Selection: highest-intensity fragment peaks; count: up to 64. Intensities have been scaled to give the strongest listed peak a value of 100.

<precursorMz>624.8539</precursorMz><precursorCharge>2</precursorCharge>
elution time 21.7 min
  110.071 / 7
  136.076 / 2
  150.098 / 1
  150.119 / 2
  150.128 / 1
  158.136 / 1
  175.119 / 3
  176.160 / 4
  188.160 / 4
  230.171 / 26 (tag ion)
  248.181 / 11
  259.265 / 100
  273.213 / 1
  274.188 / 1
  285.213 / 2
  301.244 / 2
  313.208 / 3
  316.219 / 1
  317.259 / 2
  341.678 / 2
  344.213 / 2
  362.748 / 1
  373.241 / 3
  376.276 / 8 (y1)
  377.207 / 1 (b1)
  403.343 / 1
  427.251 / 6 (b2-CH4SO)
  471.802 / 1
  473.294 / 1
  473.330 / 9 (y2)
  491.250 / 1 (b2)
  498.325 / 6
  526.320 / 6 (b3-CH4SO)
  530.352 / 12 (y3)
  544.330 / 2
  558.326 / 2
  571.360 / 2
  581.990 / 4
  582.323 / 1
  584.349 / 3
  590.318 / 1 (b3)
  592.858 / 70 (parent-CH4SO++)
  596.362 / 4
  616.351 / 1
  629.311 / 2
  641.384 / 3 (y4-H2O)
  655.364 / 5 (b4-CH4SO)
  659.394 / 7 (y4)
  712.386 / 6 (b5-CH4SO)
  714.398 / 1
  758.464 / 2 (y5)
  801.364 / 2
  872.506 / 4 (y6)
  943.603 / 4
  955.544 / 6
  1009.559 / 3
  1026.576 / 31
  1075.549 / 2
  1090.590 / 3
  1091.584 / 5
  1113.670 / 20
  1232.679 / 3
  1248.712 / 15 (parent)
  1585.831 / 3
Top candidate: (+229.16)-M(+15.99)NVQ(+0.98)GPK(+229.16) [high]
Modifications: a TMT 6/10/11-plex tag on the N-terminus, oxidation on M1, deamidation on Q4 and a TMT 6/10/11-plex tag on K7
Molecular formula: C48[13C]8H95N11[15N]2O16S
Monoisotopic mass: 1247.6950 Da
Precursor mass error: -1.4 ppm
Intensity explained: 40%
Bond coverage: 6 of 6
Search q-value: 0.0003
Source protein: Uncharacterized zinc protease YmfH (ymfH, O31766)
Protein positions: 253-259
Species: Bacillus subtilis
Observed mass: 1247.693 Da
Order taken from the database: none

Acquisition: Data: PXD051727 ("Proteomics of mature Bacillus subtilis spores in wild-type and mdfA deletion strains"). The sample analysed here came from Bacillus subtilis PY79. The sample: strain: PY79; material: mature spores; extract: high pH reversed-phase peptide fraction; fraction: 3. The sample was digested using trypsin. The instrument used was Orbitrap Fusion.